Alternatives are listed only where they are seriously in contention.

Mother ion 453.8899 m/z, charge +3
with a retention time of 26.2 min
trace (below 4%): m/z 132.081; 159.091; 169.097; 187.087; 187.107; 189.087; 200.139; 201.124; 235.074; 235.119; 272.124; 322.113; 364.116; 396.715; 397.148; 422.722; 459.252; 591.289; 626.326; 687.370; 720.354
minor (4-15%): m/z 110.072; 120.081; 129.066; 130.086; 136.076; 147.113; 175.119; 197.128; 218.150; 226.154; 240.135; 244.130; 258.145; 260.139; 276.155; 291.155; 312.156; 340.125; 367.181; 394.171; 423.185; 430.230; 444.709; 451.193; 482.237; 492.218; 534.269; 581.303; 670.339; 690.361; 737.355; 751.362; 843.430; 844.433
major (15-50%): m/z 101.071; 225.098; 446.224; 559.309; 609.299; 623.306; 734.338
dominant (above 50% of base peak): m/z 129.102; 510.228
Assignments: 147.113 y1 +K, 276.155 y2 +E, 423.185 y3 +M[Oxidation], 623.306 y5 +IS, 312.156 y5(2+), 751.362 y6 +Q, 225.098 b2 +SH, 340.125 b3 +D, 510.228 b5 +LG, 609.299 b6 +V, 737.355 b7 +Q, 129.102 y1-18, 130.086 y1-17, 258.145 y2-18, 446.224 y4-64, 559.309 y5-64, 687.370 y6-64, 734.338 y6-17, 367.181 y6-18(2+), 322.113 b3-18, 492.218 b5-18, 591.289 b6-18, 482.237 a5, 581.303 a6, 201.124 internal-IS, 235.074 internal-SM[Oxidation], 364.116 internal-SM[Oxidation]E, 101.071 Imm-Q, 110.072 Imm-H
Peptide matches:
- SHDLGVQISM[Oxidation]EK (0.99)
Monoisotopic mass: 1358.6500 Da; Precursor mass error: -1.6 ppm; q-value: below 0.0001; Order not shown by the fragments: S1-H2, L4-G5, I8-S9

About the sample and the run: The sample analysed here came from Paracoccus denitrificans SD1. Cell pellets lysed in detergent with heat and sonication, reduced (TCEP), alkylated (iodoacetamide), SP3 cleanup and tryptic digest, C18 desalting; nanoLC C18 reversed-phase, Orbitrap, data-independent acquisition. Sample conditions: material: cells. Enzyme used for proteolysis: trypsin. MS2 spectra: HCD, acquired on Orbitrap Exploris 480.